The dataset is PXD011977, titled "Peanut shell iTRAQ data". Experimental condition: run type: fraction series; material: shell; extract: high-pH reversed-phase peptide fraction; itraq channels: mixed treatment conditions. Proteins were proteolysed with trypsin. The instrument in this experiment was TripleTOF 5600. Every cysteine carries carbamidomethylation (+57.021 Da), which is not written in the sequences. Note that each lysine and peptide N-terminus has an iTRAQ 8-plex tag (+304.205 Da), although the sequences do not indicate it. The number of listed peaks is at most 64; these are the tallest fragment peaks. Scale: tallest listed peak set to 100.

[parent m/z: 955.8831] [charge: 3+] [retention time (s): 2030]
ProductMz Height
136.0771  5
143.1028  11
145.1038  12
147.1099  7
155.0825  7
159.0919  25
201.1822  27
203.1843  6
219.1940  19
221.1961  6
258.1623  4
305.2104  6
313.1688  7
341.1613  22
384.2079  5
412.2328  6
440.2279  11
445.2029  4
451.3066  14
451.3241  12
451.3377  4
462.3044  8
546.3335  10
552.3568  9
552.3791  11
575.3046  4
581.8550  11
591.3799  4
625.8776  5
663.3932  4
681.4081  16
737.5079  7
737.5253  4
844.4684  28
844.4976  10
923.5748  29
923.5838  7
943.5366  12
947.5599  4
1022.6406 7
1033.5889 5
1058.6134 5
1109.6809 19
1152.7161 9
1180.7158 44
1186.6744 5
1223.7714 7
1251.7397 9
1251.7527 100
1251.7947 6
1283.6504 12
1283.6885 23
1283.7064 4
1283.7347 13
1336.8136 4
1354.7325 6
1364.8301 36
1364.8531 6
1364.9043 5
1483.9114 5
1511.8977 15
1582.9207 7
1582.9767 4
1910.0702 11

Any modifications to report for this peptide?
Negative.

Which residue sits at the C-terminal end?
Lysine [K].

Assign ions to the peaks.
1251.7527 b(7)+; 1180.7158 b(6)+; 1364.8301 b(8)+; 923.5748 b(3)+; 844.4684 y(4)+; 159.0919 immonium W; 1283.6885 y(8)+; 341.1613 int PGW; 1109.6809 b(5)+; 681.4081 y(3)+; 1511.8977 b(9)+; 451.3241 y(1)+; 943.5366 y(5)+; 581.8550 b(6)-H2O++; 440.2279 int PGWV; 546.3335 b(5)-H2O++; 552.3568 y(2)+; 1152.7161 a(6)+; 1582.9207 b(10)+; 155.0825 int PG; 737.5079 b(1)+; 1022.6406 b(4)+; 305.2104 tag ion; 1354.7325 y(9)+; 1483.9114 a(9)+; 136.0771 immonium Y; 663.3932 y(3)-H2O+

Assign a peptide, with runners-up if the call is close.
KADVSAAIFAPGWVYETK (99%)

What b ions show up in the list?
b1, b3, b4, b5, b6, b7, b8, b9 and b10.

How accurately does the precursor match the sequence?
Referenced to the computed m/z of 955.8808, the error is +2.5 ppm.

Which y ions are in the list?
y1, y2, y3, y4, y5, y8 and y9.